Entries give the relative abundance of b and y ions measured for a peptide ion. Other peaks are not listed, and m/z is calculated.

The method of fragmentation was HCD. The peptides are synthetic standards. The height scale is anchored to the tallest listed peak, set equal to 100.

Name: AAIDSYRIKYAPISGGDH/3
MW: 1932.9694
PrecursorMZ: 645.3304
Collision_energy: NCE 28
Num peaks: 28
143.081 22 b2
156.077 100 y1
256.166 9 b3
271.104 3 y2
328.125 6 y3
341.661 50 y7++
371.193 6 b4
377.180 6 y8++
385.147 12 y4
472.179 47 y5
585.263 12 y6
591.319 19 b10++
626.838 28 b11++
657.352 3 y12++
682.315 81 y7
738.883 9 y13++
753.353 19 y8
777.389 3 b7
782.399 25 y14++
839.913 62 y15++
889.957 16 b17++
890.473 19 b8
896.455 41 y16++
916.416 16 y9
931.973 6 y17++
1018.568 9 b9
1181.631 3 b10
1252.668 19 b11

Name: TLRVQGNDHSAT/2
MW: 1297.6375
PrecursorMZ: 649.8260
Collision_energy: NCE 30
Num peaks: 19
120.066 2 y1
278.135 2 y3
371.240 3 b3
415.194 9 y4
442.733 1 b8++
470.309 9 b4
511.262 59 b9++
530.221 2 y5
554.778 100 b10++
590.297 61 b11++
598.367 10 b5
599.302 8 y11++
655.389 2 b6
701.285 5 y7
769.432 7 b7
829.344 2 y8
884.458 34 b8
928.412 1 y9
1021.517 7 b9

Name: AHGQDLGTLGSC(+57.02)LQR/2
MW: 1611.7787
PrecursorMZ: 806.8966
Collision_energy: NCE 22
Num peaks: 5
209.103 100 b2
622.294 50 b6
720.346 50 y6
991.499 50 y9
1404.690 100 y13

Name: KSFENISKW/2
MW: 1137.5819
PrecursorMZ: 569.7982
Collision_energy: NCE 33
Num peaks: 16
205.097 68 y1
216.134 100 b2
333.192 61 y2
363.203 3 b3
420.224 45 y3
462.235 6 y7++
492.245 16 b4
533.308 10 y4
606.288 23 b5
647.351 19 y5
719.372 55 b6
776.394 13 y6
806.404 64 b7
923.462 23 y7
934.499 39 b8
1010.494 45 y8

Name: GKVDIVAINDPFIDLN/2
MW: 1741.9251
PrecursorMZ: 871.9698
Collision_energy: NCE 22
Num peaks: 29
133.061 23 y1
186.124 5 b2
246.145 30 y2
285.192 2 b3
361.172 36 y3
400.219 6 b4
474.256 15 y4
513.303 25 b5
561.811 2 b11++
612.372 58 b6
635.346 10 b12++
683.409 38 b7
691.888 8 b13++
718.377 41 y6
749.401 100 b14++
796.493 63 b8
805.943 47 b15++
833.404 13 y7
910.536 14 b9
947.447 32 y8
1025.563 31 b10
1060.531 14 y9
1122.615 1 b11
1131.568 21 y10
1230.636 7 y11
1269.684 15 b12
1382.768 31 b13
1497.795 15 b14
1610.879 2 b15

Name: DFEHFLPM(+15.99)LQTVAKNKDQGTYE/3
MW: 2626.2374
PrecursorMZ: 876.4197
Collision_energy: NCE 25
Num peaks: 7
311.124 25 y2
529.204 50 b4
676.273 25 b5
789.357 100 b6
919.951 100 y16++
976.493 50 y17++
1050.027 50 y18++

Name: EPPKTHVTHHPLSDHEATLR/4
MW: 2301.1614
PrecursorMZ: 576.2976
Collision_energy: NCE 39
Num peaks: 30
175.119 51 y1
227.103 6 b2
288.203 11 y2
345.682 3 b6++
363.698 31 y6++
389.251 23 y3
421.212 11 y7++
425.886 6 y11+++
460.288 100 y4
464.728 26 y8++
505.255 6 y13+++
521.270 26 y9++
526.267 6 b14+++
569.796 66 y10++
583.964 6 y15+++
589.330 80 y5
617.647 3 y16+++
638.326 11 y11++
660.345 3 y17+++
692.696 3 y18+++
726.389 60 y6
757.379 6 y13++
806.913 3 y14++
841.416 17 y7
875.443 3 y15++
925.966 3 y16++
928.448 51 y8
1041.532 17 y9
1138.585 57 y10
1275.644 6 y11

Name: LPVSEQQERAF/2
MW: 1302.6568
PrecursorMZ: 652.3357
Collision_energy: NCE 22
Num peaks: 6
211.144 12 b2
310.213 12 b3
569.796 25 b10++
595.794 100 y10++
994.459 38 y8
1093.527 12 y9

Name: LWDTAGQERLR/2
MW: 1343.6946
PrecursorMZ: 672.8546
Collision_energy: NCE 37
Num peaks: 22
175.119 38 y1
288.203 13 y2
300.171 20 b2
379.717 5 y6++
415.198 7 b3
415.236 5 y7++
444.304 11 y3
465.759 100 y8++
516.245 1 b4
523.273 12 y9++
573.347 2 y4
587.282 1 b5
616.313 24 y10++
644.304 1 b6
701.405 2 y5
758.427 8 y6
829.464 9 y7
930.512 10 y8
1045.538 14 y9
1057.506 8 b9
1170.590 3 b10
1231.618 2 y10

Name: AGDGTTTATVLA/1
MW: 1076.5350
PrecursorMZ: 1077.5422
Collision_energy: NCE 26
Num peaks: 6
503.210 23 b6
604.257 47 b7
675.294 63 b8
776.342 77 b9
875.411 100 b10
988.495 70 b11